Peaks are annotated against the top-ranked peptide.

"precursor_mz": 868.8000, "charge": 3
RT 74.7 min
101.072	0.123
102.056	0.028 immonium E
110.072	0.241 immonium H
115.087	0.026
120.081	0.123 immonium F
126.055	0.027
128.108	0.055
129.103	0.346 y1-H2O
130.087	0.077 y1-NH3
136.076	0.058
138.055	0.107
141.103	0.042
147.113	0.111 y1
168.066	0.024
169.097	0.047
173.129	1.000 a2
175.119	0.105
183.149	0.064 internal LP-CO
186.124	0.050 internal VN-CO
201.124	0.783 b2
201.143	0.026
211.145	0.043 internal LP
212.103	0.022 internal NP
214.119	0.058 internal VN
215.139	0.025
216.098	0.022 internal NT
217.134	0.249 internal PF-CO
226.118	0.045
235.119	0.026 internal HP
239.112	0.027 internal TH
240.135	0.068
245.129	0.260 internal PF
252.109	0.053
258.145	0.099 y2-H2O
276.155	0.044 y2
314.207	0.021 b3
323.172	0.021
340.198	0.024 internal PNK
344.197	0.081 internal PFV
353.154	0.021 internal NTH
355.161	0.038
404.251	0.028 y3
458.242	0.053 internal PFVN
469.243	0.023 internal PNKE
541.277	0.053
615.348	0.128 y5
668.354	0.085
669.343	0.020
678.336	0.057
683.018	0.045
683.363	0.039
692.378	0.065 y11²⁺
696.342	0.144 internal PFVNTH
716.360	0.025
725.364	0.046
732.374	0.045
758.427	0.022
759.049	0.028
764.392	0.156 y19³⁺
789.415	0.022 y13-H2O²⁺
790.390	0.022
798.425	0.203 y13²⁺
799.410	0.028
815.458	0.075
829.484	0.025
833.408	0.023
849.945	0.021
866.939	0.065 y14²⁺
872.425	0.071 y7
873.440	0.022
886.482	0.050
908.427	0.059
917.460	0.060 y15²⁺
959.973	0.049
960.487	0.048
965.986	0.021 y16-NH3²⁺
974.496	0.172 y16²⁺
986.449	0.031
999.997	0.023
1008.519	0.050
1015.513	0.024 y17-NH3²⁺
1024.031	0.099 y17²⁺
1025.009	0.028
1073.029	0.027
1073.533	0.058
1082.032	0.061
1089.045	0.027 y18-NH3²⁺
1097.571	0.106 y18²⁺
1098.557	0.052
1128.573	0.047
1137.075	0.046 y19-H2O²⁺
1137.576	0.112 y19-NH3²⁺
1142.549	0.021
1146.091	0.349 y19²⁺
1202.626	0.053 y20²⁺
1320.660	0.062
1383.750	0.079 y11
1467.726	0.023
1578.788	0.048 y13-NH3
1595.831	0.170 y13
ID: TVLPFVNTHPDKLRNPC[+57.0215]PNKEK
Probability correct: 0.99
Modifications: carbamidomethylation on C17
Calculated mass: 2603.3642 Da
Explained intensity: 73%
Bond coverage: 14 of 21
Protein: Integrin beta-2 (ITGB2, P05107)
Precursor neutral mass: 2603.378 Da

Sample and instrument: Sample organism: Homo sapiens. Experimental condition: material: peripheral blood mononuclear cells; treatment: untreated control; extract: cytoplasmic proteins; method: LC-MS/MS, Q Exactive. Enzymatic digestion was performed using trypsin. Ion dissociation was performed by HCD.